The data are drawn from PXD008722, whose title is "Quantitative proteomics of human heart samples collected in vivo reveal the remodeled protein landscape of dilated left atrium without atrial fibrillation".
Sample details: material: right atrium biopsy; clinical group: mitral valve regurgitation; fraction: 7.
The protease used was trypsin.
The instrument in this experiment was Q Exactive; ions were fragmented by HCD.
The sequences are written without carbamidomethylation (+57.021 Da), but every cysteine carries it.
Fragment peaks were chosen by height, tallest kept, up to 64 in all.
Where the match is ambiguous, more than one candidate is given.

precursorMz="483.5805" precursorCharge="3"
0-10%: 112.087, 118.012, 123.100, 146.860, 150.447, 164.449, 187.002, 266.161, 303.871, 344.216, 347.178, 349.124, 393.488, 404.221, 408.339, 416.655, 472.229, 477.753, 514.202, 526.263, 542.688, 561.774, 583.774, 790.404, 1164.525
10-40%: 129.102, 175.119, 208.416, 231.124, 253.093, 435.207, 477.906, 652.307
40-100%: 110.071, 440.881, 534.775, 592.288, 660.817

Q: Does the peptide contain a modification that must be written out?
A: No, nothing to report.

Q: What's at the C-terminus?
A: Arginine, R.

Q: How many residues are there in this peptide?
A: Peptide length = 11 residues.

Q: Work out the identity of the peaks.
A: y1 +R 175.119 | y6^2+ 404.221 | y7^2+ +F 477.753 | y8^2+ +N 534.775 | y9^2+ +D 592.288 | y10^2+ +H 660.817 | y10^3+ 440.881 | b2 +KH 266.161 | y5-NH3^2+ 347.178 | y6-NH3 790.404 | y8-NH3^2+ 526.263 | y9-NH3^2+ 583.774 | y10-NH3^2+ 652.307 | precursor-NH3^3+ 477.906 | internal HD 253.093 | internal HDNF 514.202 | immonium H 110.071 | immonium R-NH3 112.087

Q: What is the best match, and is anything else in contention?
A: {"KHDNFPHNQRR": 0.99}